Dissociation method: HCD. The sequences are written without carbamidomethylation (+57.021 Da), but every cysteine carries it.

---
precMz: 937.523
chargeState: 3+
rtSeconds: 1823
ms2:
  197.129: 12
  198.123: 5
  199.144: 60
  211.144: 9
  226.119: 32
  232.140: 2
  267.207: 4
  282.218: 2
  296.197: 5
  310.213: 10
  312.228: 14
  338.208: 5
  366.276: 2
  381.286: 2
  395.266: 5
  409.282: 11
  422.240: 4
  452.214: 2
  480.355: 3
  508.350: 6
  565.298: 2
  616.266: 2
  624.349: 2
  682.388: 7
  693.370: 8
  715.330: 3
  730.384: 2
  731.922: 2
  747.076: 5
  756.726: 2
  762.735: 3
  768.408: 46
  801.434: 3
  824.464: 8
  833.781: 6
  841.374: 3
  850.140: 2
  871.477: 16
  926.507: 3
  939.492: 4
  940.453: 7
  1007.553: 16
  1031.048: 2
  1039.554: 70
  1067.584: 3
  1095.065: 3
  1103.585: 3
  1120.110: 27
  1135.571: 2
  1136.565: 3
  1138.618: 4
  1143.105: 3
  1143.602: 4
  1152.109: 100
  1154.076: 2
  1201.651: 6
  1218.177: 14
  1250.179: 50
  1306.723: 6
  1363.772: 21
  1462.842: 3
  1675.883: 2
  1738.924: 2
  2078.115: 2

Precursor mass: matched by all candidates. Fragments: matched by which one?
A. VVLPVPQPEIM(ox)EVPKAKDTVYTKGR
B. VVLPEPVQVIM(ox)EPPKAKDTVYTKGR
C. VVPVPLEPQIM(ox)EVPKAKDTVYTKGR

VVLPVPQPEIM(ox)EVPKAKDTVYTKGR, candidate A. Matched fragment ions of the b and y series: 23 for A, 14 for B and 17 for C.

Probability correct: 99%
Fragment matches: 197.129 -> internal PV | 198.123 -> internal PQ-CO | 199.144 -> b2 | 211.144 -> internal LP | 226.119 -> internal PQ | 232.140 -> y2 | 310.213 -> internal VLP | 312.228 -> b3 | 381.286 -> a4 | 409.282 -> b4 | 422.240 -> internal PVPQ | 452.214 -> internal PQPE | 480.355 -> a5 | 508.350 -> b5 | 565.298 -> internal PQPEI | 616.266 -> internal PEIM(ox)E | 624.349 -> y5 | 682.388 -> y12^2 | 715.330 -> internal PEIM(ox)EV | 731.922 -> y13^2 | 824.464 -> y7 | 833.781 -> y22^3 | 871.477 -> y23^3 | 926.507 -> y16^2 | 939.492 -> y8 | 1007.553 -> y18-CH4SO^2 | 1031.048 -> y18-NH3^2 | 1039.554 -> y18^2 | 1067.584 -> y9 | 1095.065 -> y19-NH3^2 | 1103.585 -> y19^2 | 1120.110 -> y20-CH4SO^2 | 1138.618 -> y10 | 1143.105 -> y20-H2O^2 | 1143.602 -> y20-NH3^2 | 1152.109 -> y20^2 | 1201.651 -> y21^2 | 1218.177 -> y22-CH4SO^2 | 1250.179 -> y22^2 | 1306.723 -> y23^2 | 1363.772 -> y12 | 1462.842 -> y13 | 1738.924 -> y15 | 2078.115 -> y18